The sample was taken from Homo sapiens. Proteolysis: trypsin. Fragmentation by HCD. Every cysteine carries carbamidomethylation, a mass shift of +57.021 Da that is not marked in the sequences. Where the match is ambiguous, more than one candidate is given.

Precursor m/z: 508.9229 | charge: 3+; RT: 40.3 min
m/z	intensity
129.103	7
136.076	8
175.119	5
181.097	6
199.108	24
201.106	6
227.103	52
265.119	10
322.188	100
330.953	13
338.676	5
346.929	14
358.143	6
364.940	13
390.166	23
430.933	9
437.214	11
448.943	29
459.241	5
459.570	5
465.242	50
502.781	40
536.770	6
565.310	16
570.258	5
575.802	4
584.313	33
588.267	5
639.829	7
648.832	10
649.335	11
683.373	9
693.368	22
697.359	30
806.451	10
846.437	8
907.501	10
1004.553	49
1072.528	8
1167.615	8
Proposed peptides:
1) MPEYPTLQKDFR (confident, 99%)
PTMs: none | Theoretical neutral mass: 1523.7442 Da | Mass error: +1.7 ppm | Explained intensity: 81% | Bond coverage: 11 of 11
Annotation: 175.119 is y1; 322.188 is y2; 437.214 is y3; 565.310 is y4; 693.368 is y5; 806.451 is y6; 907.501 is y7; 1004.553 is y8; 502.781 is y8^2; 1167.615 is y9; 584.313 is y9^2; 648.832 is y10^2; 697.359 is y11^2; 465.242 is y11^3; 358.143 is b3; 338.676 is y5-NH3^2; 575.802 is y9-NH3^2; 639.829 is y10-H2O^2; 201.106 is a2; 181.097 is internal-PT-H2O; 199.108 is internal-PT; 227.103 is internal-PE; 390.166 is internal-PEY; 588.267 is internal-PEYPT; 683.373 is internal-PTLQKD; 136.076 is Imm-Y; 649.335 is y10^2 iso1